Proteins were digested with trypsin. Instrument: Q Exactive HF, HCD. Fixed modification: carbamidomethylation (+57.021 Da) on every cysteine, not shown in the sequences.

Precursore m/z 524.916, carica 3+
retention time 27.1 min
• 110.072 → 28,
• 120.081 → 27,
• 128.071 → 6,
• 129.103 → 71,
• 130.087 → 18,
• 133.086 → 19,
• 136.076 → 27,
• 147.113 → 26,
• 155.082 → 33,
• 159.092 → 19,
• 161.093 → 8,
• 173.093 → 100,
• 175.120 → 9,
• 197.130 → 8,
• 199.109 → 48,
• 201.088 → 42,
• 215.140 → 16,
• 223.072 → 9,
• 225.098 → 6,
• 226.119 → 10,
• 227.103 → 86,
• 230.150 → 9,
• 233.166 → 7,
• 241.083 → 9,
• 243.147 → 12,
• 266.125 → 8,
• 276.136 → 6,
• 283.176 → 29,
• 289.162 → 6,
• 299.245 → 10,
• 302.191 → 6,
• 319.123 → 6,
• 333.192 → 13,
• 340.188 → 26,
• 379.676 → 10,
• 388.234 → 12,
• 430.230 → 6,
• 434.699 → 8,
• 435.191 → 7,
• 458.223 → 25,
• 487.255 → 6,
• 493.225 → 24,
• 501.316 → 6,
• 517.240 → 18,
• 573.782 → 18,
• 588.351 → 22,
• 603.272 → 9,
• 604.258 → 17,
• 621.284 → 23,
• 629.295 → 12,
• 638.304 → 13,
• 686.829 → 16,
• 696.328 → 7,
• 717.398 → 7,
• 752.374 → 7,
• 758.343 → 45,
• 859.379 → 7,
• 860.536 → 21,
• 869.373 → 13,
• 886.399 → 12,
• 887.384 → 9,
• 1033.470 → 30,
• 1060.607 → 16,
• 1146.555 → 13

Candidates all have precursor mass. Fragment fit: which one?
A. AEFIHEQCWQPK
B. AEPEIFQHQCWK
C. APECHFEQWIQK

The answer is B.

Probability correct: 99%
Peak labels:
110.072  Imm-H
120.081  Imm-F
129.103  y1-18
130.087  y1-17
147.113  y1
159.092  Imm-W
173.093  a2
199.109  int. EP-28
201.088  b2
227.103  int. EP
266.125  int. QH
276.136  int. FQ
333.192  y2
340.188  int. PEI
379.676  y5(2+)
435.191  y6-17(2+)
458.223  y10(3+)
487.255  int. PEIF
493.225  y3
517.240  y7(2+)
573.782  y8(2+)
603.272  y4-18
604.258  y4-17
621.284  y4
629.295  y9-18(2+)
638.304  y9(2+)
686.829  y10(2+)
752.374  int. PEIFQH
758.343  y5
869.373  y6-17
886.399  y6
1033.470  y7
1146.555  y8